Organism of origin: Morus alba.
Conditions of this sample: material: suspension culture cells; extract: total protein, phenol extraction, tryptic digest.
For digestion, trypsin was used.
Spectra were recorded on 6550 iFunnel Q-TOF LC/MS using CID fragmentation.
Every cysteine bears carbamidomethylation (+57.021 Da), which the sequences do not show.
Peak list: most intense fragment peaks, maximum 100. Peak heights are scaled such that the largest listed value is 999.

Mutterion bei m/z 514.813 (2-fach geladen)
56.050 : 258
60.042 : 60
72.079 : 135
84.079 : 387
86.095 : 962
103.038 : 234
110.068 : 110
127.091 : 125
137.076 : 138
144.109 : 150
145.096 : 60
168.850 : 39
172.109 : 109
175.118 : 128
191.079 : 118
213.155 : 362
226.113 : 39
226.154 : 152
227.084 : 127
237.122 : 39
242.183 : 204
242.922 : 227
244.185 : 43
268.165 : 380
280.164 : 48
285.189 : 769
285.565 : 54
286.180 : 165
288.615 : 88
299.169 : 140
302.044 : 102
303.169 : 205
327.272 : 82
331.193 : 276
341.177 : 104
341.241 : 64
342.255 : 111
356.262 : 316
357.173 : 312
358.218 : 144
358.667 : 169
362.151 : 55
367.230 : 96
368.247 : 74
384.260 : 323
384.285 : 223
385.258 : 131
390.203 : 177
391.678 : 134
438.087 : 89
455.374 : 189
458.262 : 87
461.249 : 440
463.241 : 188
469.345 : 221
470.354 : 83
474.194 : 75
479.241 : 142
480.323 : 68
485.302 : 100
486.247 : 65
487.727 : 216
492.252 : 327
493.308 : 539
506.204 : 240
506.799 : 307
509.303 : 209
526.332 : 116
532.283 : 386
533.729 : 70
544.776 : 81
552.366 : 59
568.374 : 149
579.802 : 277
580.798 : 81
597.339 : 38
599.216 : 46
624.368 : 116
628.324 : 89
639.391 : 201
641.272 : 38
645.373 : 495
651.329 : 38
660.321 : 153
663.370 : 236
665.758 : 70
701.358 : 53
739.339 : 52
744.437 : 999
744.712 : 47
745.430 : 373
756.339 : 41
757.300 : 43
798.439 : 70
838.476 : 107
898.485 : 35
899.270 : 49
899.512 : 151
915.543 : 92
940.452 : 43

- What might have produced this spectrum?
  IK[Carbamyl]VIAATNR
Assignment confidence: very likely

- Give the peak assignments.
  175.118 y_1
390.203 y_3
461.249 y_4
532.283 y_5
645.373 y_6
744.437 y_7
915.543 y_8
285.189 b_2
384.260 b_3
568.374 b_5
268.165 b_2-NH3
367.230 b_3-NH3
480.323 b_4-NH3
356.262 a_3
72.079 V immonium
86.095 L/I immonium

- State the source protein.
  26S protease regulatory subunit 6A-A-like protein (L484_000857, W9RKL9, Morus notabilis), residues 68 to 76.

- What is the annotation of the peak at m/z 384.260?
  The peak at m/z 384.260 is the ion b_3, which here means the first 3 residues (IKV), charge 1+.